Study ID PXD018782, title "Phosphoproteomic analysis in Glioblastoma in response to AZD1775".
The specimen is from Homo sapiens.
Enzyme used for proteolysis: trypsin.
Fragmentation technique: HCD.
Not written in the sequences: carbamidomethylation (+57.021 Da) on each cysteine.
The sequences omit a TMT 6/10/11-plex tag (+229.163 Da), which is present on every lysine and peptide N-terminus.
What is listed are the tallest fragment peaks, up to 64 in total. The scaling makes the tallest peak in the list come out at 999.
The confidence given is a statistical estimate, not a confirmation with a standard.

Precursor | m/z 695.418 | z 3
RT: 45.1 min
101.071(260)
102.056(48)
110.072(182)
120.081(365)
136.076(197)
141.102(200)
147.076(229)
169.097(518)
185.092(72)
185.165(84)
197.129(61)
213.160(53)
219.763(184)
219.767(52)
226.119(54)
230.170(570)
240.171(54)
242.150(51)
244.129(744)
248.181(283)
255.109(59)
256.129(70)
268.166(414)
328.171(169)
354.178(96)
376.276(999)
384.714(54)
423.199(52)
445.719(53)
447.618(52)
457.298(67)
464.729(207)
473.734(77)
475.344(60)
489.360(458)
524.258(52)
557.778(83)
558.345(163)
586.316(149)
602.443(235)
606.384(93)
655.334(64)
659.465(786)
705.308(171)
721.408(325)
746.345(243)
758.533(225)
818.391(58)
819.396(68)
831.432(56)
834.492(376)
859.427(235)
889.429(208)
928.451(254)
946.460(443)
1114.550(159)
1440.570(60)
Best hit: NAGNCLSPAVIVGLLK
Conf.: firm
Molecular formula: C87[13C]8H164N22[15N]2O25S; Matched intensity: 45%; Source protein: D-3-phosphoglycerate dehydrogenase (PHGDH, O43175)
Fragment annotation:
  230.170 cleaved tag
  256.129 SPA internal
  268.166 PAV internal
  376.276 y1
  489.360 y2
  586.316 b4
  602.443 y3
  659.465 y4
  746.345 b5
  758.533 y5
  831.432 a6
  859.427 b6
  928.451 b7-18
  946.460 b7
  1114.550 b9
Further peaks fit a co-eluting peptide: CGEEIAVQFVDMVK/3 at m/z 695.04, with y2 475.344, y3 606.384, b4 705.308, y4 721.408, b5 818.391, b6 889.429